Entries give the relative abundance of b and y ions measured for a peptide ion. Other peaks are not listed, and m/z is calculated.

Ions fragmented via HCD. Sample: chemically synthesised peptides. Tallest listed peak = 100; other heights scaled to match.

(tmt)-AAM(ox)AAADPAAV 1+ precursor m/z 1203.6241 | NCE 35
301.207	80	b1
357.213	20	y4
372.244	100	b2
519.280	40	b3
590.317	37	b4
661.354	37	b5
732.391	14	b6
832.387	9	y9
847.418	49	b7
1015.508	3	b9

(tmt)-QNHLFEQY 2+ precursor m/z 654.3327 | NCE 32
182.081	9	y1
310.140	6	y2
358.229	10	b1
361.711	47	b4²⁺
435.245	18	b5²⁺
472.272	31	b2
499.766	28	b6²⁺
563.796	9	b7²⁺
609.331	100	b3
722.415	39	b4
869.483	18	b5
998.526	14	b6

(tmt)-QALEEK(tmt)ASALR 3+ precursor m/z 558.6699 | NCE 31
175.119	66	y1
288.203	4	y2
358.229	24	b1
359.240	3	y3
429.266	21	b2
437.787	20	y6²⁺
502.309	38	y7²⁺
517.309	6	y5
542.350	15	b3
566.830	11	y8²⁺
579.350	27	b6²⁺
614.869	22	b7²⁺
623.372	17	y9²⁺
658.385	40	b8²⁺
658.890	79	y10²⁺
671.393	26	b4
693.903	99	b9²⁺
750.445	100	b10²⁺
800.435	15	b5

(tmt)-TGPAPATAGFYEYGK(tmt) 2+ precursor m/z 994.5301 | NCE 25
331.218	46	b1
376.276	27	y1
388.239	31	b2
433.297	30	y2
485.292	3	b3
556.329	100	b4
596.361	44	y3
653.382	4	b5
716.869	16	y11²⁺
724.419	24	b6
725.403	22	y4
800.914	9	y13²⁺
825.467	19	b7
829.425	22	y14²⁺
888.466	19	y5
896.504	22	b8
953.525	11	b9
1035.535	9	y6
1092.556	35	y7
1100.594	15	b10
1163.593	20	y8
1263.657	11	b11
1264.641	28	y9
1335.678	5	y10
1392.700	25	b12
1432.731	70	y11
1503.768	8	y12
1555.763	12	b13
1600.821	15	y13
1612.785	10	b14
1657.842	18	y14

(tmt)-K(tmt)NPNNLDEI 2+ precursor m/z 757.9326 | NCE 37
456.787	27	b4²⁺
513.808	75	b5²⁺
570.351	22	b6²⁺
587.428	12	b1
627.864	100	b7²⁺
692.385	26	b8²⁺
701.471	10	b2
814.394	3	y7
912.567	3	b4
1026.610	5	b5
1254.721	2	b7

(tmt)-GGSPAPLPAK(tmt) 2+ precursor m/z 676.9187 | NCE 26
287.192	7	b1
344.213	11	b2
376.276	30	y1
377.755	3	y5²⁺
431.245	66	b3
447.313	2	y2
461.800	2	y7²⁺
544.366	100	y3
599.335	66	b5
657.450	4	y4
696.388	4	b6
754.502	63	y5
809.472	69	b7
825.540	7	y6
922.592	57	y7
977.562	15	b9
1009.624	7	y8
1066.646	5	y9

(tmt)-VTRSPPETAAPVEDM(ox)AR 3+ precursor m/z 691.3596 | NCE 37
175.119	29	y1
246.156	13	y2
293.697	27	b3²⁺
329.239	7	b1
337.213	24	b4²⁺
393.191	21	y3
417.195	15	y7²⁺
430.286	4	b2
434.266	3	b6²⁺
452.713	3	y8²⁺
498.787	34	b7²⁺
508.218	8	y4
549.311	27	b8²⁺
584.830	63	b9²⁺
586.387	7	b3
620.348	100	b10²⁺
637.261	8	y5
668.875	14	b11²⁺
673.419	6	b4
700.330	7	y13²⁺
718.409	25	b12²⁺
736.329	6	y6
782.930	18	b13²⁺
833.382	25	y7
840.444	84	b14²⁺
904.419	7	y8
913.961	4	b15²⁺
975.456	5	y9
996.568	3	b7
1076.504	4	y10
1168.652	4	b9
1239.689	13	b10

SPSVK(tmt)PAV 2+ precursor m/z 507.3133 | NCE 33
185.092	25	b2
189.123	4	y2
272.124	12	b3
286.176	100	y3
364.729	52	b5²⁺
371.193	3	b4
448.774	7	b7²⁺
463.797	13	y7²⁺
643.434	46	y4
728.450	78	b5
742.502	9	y5
829.534	26	y6